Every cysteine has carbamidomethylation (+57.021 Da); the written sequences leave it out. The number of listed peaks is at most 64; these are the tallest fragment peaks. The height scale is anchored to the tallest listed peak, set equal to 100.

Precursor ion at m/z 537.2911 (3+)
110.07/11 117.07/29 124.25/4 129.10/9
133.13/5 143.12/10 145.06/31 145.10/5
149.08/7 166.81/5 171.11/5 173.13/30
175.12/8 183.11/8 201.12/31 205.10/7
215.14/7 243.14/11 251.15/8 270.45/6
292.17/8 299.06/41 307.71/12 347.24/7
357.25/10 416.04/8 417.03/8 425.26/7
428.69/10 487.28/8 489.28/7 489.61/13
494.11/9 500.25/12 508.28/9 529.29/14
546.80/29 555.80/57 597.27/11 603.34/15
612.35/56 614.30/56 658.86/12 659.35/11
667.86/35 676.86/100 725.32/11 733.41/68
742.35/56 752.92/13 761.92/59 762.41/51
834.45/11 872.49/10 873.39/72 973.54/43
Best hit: SGLELHTEETRPLK [0.99]
Monoisotopic mass: 1608.8471 Da; Error: +2.7 ppm; Protein match: Zinc finger and SCAN domain-containing protein 20 (ZSCAN20, P17040); Position in protein: 139-152; Organism: Homo sapiens; Order not fixed by the main ion series: T10-R11, P12-K14
Assigned peaks:
357.25  y3
307.71  y5++
872.49  y7
973.54  y8
487.28  y8++
555.80  y9++
612.35  y10++
676.86  y11++
733.41  y12++
489.28  y12+++
761.92  y13++
145.06  b2
129.10  y1-H2O
546.80  y9-H2O++
603.34  y10-H2O++
667.86  y11-H2O++
752.92  y13-H2O++
117.07  a2
143.12  internal GL-CO
171.11  internal GL
215.14  internal LE-CO
243.14  internal LE
251.15  internal LH
110.07  immonium H

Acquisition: Sample species: Homo sapiens. Fragmentation = HCD.